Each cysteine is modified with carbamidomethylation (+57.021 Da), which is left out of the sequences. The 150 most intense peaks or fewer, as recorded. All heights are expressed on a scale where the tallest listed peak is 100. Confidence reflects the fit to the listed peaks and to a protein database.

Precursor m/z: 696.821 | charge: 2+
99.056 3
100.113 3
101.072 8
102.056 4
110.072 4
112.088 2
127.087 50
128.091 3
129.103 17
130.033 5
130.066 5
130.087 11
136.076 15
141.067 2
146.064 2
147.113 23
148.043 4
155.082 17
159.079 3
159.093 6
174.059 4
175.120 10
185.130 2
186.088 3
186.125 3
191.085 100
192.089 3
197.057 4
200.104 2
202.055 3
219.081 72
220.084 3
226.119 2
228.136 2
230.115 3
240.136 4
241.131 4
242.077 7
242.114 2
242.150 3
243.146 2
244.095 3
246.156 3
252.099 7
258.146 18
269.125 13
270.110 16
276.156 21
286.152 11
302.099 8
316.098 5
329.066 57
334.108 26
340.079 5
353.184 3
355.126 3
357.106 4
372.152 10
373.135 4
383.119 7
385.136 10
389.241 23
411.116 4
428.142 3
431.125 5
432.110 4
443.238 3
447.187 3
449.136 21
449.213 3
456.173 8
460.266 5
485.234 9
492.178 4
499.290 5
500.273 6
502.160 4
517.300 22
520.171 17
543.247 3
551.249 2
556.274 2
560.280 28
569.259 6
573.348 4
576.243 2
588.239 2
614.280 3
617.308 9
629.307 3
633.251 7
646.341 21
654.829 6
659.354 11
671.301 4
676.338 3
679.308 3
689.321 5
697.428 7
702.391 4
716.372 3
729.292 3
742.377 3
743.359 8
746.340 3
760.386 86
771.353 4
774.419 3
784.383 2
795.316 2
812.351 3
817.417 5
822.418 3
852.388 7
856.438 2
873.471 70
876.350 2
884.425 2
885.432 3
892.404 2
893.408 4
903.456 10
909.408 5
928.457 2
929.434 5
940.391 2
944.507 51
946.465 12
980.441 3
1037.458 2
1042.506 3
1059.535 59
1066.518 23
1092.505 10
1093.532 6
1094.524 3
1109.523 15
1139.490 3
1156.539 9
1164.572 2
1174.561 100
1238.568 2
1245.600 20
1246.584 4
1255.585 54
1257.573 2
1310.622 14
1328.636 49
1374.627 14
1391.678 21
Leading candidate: M[Oxidation]ADDALNEQLEK
ID confidence: very high
Calculated monoisotopic mass: 1391.6239 Da; Intensity explained: 57%; Bond coverage: 11 of 11; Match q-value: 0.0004; Species: Pseudomonas aeruginosa; Neutral mass: 1391.627 Da; Order not fixed by the main ion series: none
Fragment assignments: y1 at 147.113; y2 at 276.156; y3 at 389.241; y4 at 517.300; y5 at 646.341; y6 at 760.386; y7 at 873.471; y8 at 944.507; y9 at 1059.535; y10 at 1174.561; y11 at 1245.600; b2 at 219.081; b3 at 334.108; b4 at 449.136; b5 at 520.171; b6 at 633.251; b8 at 876.350; y1-H2O at 129.103; y1-NH3 at 130.087; y2-H2O at 258.146; y4-H2O at 499.290; y4-NH3 at 500.273; y6-H2O at 742.377; y6-NH3 at 743.359; y7-NH3 at 856.438; y9-NH3 at 1042.506; b2-CH4SO at 155.082; b3-CH4SO at 270.110; b3-H2O at 316.098; b4-CH4SO at 385.136; b4-H2O at 431.125; b5-CH4SO at 456.173; b5-H2O at 502.160; b6-CH4SO at 569.259; b7-H2O at 729.292; a2 at 191.085; a5 at 492.178; AL internal at 185.130; LN internal at 228.136; QL internal at 242.150; NE internal at 244.095; ADD internal at 302.099; NEQ internal at 372.152; ADDA internal at 373.135; LNEQ internal at 485.234; imm(Q) at 101.072; imm(E) at 102.056; a2 isotope at 192.089; b2 isotope at 220.084

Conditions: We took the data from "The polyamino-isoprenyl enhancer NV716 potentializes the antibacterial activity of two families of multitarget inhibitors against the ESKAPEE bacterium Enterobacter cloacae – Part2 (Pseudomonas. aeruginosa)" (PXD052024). Organism of origin: Pseudomonas aeruginosa BWHPSA046. Conditions of this sample: strain: PAO1; material: total cell lysate; extract: streptavidin enrichment of desthiobiotin-clicked proteins. For digestion, trypsin was used. Data were collected on Q Exactive Plus. Fragments with a clear isotope pattern were recalculated as singly charged ions.